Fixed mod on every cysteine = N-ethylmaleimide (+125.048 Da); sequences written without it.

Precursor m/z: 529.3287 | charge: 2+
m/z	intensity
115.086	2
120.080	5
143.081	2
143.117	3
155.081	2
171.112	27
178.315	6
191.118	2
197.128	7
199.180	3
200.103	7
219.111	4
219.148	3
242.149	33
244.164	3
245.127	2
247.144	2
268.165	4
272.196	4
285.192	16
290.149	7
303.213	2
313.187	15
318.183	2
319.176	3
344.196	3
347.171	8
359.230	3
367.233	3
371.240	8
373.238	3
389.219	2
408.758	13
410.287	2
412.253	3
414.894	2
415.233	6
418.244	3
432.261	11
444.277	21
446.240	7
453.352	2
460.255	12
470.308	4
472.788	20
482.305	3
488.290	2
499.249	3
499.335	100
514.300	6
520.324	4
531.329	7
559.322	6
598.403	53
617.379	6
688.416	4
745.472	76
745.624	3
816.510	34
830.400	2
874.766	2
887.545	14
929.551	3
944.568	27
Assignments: 303.21 y2 +RK; 499.34 y4 +PV; 598.40 y5 +V; 745.47 y6 +F; 373.24 y6^2+; 816.51 y7 +A; 408.76 y7^2+; 887.55 y8 +A; 444.28 y8^2+; 944.57 y9 +G; 472.79 y9^2+; 171.11 b2 +LG; 242.15 b3 +A; 313.19 b4 +A; 460.26 b5 +F; 559.32 b6 +V; 482.31 y4-17; 143.12 a2; 285.19 a4; 432.26 a5; 531.33 a6; 520.32 precursor-18^2+; 115.09 internal-AA-28; 143.08 internal-AA; 191.12 internal-AF-28; 197.13 internal-VP; 200.10 internal-GAA; 219.11 internal-AF; 219.15 internal-FV-28; 247.14 internal-FV; 290.15 internal-AAF; 318.18 internal-AFV; 344.20 internal-FVP; 347.17 internal-GAAF; 389.22 internal-AAFV; 415.23 internal-AFVP; 120.08 imm(F)
Likeliest peptide: LGAAFVPVRK (0.50); alternatively IGAAFVPVRK (0.50)
The sequence fits with Ile and with Leu.
Observed mass: 1056.643 Da

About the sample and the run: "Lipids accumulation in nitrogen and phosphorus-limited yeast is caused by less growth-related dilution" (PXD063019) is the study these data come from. Organisms in this study: Yarrowia lipolytica and Rhodotorula toruloides. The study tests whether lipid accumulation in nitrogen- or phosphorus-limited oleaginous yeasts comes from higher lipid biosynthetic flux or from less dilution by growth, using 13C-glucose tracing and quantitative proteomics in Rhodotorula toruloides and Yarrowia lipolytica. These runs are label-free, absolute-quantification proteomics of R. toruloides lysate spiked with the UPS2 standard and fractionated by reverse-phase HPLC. Sample conditions: strain: IFO0880; material: cells; method: label-free data-dependent acquisition, Orbitrap Fusion Lumos. Proteins were cut into peptides with trypsin. Dissociation method: HCD.